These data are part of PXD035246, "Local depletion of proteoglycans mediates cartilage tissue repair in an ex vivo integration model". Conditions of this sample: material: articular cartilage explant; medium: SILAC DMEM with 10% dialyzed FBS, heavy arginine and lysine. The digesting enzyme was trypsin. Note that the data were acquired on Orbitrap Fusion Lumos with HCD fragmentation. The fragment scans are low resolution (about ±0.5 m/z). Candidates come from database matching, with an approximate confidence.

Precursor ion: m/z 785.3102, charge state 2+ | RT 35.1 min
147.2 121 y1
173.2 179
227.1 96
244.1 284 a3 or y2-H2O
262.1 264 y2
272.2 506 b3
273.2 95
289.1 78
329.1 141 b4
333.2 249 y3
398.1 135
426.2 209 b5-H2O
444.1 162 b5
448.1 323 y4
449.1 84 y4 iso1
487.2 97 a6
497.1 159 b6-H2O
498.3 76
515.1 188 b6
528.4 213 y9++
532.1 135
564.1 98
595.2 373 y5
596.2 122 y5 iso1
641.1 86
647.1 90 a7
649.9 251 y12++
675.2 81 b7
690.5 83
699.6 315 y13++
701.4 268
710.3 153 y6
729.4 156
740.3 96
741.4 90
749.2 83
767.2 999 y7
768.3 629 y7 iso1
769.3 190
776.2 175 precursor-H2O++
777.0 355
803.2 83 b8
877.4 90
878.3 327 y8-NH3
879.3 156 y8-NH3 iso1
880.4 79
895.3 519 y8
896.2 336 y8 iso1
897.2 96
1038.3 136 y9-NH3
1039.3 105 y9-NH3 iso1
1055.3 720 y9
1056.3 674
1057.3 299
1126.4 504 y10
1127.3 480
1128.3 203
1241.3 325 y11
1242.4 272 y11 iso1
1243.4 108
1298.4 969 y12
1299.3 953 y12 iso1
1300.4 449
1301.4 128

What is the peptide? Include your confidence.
{"DGVGDAC(+57.02)QGDFDADK": 0.99}

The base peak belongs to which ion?
That's y7 at m/z 767.2, in other words the last 7 residues (GDFDADK), charge 1+.

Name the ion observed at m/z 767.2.
The peak at m/z 767.2 belongs to y7, i.e. the last 7 residues (GDFDADK), charge 1+.